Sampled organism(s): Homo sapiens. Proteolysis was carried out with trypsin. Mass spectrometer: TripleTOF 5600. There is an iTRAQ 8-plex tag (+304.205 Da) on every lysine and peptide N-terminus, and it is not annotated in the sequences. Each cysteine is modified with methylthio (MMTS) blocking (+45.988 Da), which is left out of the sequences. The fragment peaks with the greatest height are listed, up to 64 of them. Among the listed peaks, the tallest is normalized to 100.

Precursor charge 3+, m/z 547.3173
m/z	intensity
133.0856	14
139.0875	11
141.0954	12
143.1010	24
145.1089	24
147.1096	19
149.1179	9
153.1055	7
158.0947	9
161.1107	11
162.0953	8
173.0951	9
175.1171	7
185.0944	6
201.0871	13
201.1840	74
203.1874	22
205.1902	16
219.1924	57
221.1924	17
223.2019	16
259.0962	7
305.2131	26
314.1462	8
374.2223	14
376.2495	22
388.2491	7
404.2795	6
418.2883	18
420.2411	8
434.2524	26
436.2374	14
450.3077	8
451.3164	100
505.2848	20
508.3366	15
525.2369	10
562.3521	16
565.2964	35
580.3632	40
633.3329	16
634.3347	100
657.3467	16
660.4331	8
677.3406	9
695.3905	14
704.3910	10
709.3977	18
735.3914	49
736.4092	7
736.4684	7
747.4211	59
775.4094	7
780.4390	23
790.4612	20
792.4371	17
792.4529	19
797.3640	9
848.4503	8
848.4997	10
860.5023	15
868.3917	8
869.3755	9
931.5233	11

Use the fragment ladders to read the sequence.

The uncharged mass of the precursor at m/z 547.3173 (3+) is 1638.930 Da.

From the C-terminus, the y series, with water plus one proton (19.018) as its origin:
y1 451.3164: +432.2986 = K(+304.21)
y2 580.3632: +129.0468 = E
y3 709.3977: +129.0345 = E
y4 780.4390: +71.0413 = A
Delta (MH+ - last y): 859.50 = a stretch of undetermined residues

b ladder, read from the N-terminal end, beginning with a proton (1.007):
b1 376.2495: +375.2422 = A with the terminal +304.21
b2 505.2848: +129.0353 = E
b3 634.3347: +129.0499 = E
b4 747.4211: +113.0864 = L/I
b5 860.5023: +113.0812 = L/I
b6 931.5233: +71.0210 = A
How far from the last b ion to MH+ minus water? 690.40 = a stretch of undetermined residues

The peptide in the match is AEELLAEEK, at 1638.929 Da by calculation. The mass differences alone cannot distinguish L from I.

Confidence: 0.99
Ions assigned:
whole tag 305.21
b1 376.25
y1 451.32
b2 505.28
y2-H2O 562.35
y2 580.36
b3 634.33
y3 709.40
b4 747.42
y4 780.44
b5 860.50
b6 931.52